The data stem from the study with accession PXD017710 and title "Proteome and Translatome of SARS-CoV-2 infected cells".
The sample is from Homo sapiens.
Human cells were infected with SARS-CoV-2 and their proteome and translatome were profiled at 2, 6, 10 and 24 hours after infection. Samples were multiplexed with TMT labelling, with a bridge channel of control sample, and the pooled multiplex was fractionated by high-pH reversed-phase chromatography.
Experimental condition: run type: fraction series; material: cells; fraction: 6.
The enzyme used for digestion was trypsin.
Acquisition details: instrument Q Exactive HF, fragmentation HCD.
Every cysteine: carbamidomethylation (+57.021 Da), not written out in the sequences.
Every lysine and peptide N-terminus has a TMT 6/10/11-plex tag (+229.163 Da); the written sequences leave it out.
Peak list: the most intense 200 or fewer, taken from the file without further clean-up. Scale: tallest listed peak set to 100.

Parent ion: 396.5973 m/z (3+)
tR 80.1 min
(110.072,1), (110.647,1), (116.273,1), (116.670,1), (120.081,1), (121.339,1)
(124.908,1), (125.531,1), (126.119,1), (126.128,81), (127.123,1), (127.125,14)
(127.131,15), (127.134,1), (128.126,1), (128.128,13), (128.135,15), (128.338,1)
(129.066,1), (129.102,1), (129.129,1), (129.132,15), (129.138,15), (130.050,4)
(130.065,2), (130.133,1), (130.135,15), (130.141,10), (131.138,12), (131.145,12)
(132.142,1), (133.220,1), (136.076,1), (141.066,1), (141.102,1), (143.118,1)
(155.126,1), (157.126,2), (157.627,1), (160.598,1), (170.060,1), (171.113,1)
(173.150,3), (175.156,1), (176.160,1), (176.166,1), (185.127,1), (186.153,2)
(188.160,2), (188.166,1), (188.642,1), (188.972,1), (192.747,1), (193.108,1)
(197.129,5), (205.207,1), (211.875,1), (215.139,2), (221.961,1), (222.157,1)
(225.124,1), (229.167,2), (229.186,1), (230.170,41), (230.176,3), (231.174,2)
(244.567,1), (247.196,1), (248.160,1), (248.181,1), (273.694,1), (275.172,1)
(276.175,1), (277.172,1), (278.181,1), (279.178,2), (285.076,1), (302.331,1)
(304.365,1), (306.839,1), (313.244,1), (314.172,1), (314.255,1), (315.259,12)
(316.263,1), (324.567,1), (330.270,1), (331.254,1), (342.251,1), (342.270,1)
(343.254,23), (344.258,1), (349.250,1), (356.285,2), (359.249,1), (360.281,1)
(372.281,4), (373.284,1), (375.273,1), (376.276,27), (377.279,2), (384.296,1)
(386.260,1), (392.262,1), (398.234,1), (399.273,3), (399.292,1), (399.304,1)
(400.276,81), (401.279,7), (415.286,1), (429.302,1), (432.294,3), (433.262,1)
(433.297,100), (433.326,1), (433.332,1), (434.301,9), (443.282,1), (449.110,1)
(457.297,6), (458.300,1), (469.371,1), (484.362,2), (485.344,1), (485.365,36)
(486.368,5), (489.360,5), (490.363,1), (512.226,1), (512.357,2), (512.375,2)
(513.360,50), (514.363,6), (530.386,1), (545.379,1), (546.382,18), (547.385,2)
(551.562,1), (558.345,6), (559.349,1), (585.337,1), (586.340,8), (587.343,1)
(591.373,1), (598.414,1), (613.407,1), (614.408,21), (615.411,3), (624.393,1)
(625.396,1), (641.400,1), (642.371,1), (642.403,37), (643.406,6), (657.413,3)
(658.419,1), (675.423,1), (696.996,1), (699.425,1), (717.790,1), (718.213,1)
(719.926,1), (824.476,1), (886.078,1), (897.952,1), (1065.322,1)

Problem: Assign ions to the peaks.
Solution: y1 at 376.28; y1++ at 188.64; y2 at 433.30; y3 at 546.38; y3++ at 273.69; y4 at 675.42; b1 at 343.25; b2 at 400.28; b3 at 513.36; b4 at 642.40; y1-NH3 at 359.25; y2-H2O at 415.29; y4-H2O at 657.41; b4-H2O at 624.39; a1 at 315.26; a2 at 372.28; a3 at 485.37; a4 at 614.41; internal GL-CO at 143.12; internal GL at 171.11; whole tag at 230.17; reporter ion at 126.12; reporter ion at 126.13; reporter ion at 127.12; reporter ion at 127.13; reporter ion at 127.13; reporter ion at 127.13; reporter ion at 128.13; reporter ion at 128.13; reporter ion at 128.14; reporter ion at 129.13; reporter ion at 129.13; reporter ion at 129.14; reporter ion at 130.13; reporter ion at 130.14; reporter ion at 130.14; reporter ion at 131.14; reporter ion at 131.15; reporter ion 13C at 132.14; whole tag 13C at 231.17; a1 13C at 316.26; b1 13C at 344.26; a2 13C at 373.28; y1 13C at 377.28; b2 13C at 401.28; y2 13C at 434.30; a3 13C at 486.37; b3 13C at 514.36; y3 13C at 547.39; a4 13C at 615.41; b4-H2O 13C at 625.40; b4 13C at 643.41; y4-H2O 13C at 658.42

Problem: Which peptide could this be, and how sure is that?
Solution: LGLELGK
Confidence: firm, 99%

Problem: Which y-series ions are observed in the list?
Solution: y1, y2, y3 and y4.

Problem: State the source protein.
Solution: Ribose-phosphate pyrophosphokinase 1 (PRPS1, P60891), residues 23 to 29 (not unique: other genes encoding it, 2).

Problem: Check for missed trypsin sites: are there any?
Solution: Zero.